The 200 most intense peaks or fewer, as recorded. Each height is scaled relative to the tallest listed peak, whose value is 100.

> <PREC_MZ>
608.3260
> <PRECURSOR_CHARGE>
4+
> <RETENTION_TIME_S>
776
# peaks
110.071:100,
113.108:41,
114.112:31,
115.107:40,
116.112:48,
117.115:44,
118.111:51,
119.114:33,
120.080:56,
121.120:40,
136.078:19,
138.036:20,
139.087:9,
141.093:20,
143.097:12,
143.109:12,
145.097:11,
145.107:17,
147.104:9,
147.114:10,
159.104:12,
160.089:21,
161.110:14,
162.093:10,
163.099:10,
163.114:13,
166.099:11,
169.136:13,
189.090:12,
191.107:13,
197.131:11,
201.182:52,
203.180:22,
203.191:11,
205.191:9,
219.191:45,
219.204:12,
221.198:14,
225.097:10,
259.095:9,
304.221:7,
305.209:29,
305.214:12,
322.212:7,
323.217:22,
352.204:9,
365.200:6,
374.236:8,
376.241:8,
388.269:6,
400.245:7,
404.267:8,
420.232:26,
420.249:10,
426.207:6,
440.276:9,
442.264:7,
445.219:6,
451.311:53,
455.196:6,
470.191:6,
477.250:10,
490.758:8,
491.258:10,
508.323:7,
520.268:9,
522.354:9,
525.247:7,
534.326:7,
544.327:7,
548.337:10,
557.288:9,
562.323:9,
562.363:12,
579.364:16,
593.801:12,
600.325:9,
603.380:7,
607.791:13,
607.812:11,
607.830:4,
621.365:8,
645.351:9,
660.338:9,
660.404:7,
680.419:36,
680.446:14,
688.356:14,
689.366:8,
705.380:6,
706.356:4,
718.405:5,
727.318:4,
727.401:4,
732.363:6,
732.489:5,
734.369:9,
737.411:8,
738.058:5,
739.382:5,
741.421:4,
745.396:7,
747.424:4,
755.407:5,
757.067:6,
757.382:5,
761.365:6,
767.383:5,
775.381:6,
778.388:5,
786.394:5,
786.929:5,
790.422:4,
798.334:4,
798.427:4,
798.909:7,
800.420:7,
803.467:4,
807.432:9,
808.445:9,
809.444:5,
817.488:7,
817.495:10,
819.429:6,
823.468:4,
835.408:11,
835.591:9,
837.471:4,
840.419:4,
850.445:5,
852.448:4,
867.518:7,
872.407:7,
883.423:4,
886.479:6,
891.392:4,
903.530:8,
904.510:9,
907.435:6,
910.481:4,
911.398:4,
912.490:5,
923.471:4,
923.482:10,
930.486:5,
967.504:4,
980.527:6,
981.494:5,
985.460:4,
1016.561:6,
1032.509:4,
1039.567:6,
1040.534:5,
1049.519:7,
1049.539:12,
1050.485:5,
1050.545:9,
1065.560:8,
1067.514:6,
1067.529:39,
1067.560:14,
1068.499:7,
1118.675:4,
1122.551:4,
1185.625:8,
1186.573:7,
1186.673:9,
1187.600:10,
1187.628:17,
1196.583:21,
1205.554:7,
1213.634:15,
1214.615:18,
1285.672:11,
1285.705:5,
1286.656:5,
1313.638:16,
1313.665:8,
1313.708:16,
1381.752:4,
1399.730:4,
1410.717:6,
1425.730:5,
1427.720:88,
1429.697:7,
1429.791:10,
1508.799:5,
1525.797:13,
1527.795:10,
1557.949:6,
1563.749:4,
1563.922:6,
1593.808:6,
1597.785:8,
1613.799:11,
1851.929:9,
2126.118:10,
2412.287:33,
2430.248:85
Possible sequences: {"(itraq8)-N(deam)REFAGSFVNVSHTQK(itraq8)": "99%"}
Modified residues: an iTRAQ 8-plex tag on the N-terminus, deamidation on N1 and an iTRAQ 8-plex tag on K16
Monoisotopic mass: 2429.2913 Da
Matched intensity: 38%
Precursor neutral mass: 2429.275 Da
Stretches of unproven order: R2-E3
Identified fragments: 110.07 immonium H, 113.11 reporter, 114.11 reporter, 115.11 reporter, 116.11 reporter, 117.12 reporter, 118.11 reporter, 119.11 reporter, 121.12 reporter, 305.21 whole tag, 400.25 y4-H2O(2+), 420.23 b1, 451.31 y1, 490.76 b6(2+), 548.34 a2, 579.36 y2, 600.33 y8-NH3(2+), 680.42 y3, 688.36 b3-NH3, 705.38 b3, 745.40 y11-H2O(2+), 798.91 b12-NH3(2+), 817.50 y4, 835.41 b4-NH3, 852.45 b4, 904.51 y5, 923.48 b5, 981.49 b15-H2O(2+), 1049.54 b7-H2O, 1050.55 b7-H2O isotope, 1067.53 b7, 1196.58 b8-H2O, 1214.62 b8, 1285.67 a9, 1313.67 b9, 1427.72 b10, 1508.80 b11-H2O, 1613.80 b12, 1851.93 b14

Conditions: Sample source (organism): Arachis hypogaea. The enzyme used for digestion was trypsin. The mass spectrometer was TripleTOF 5600.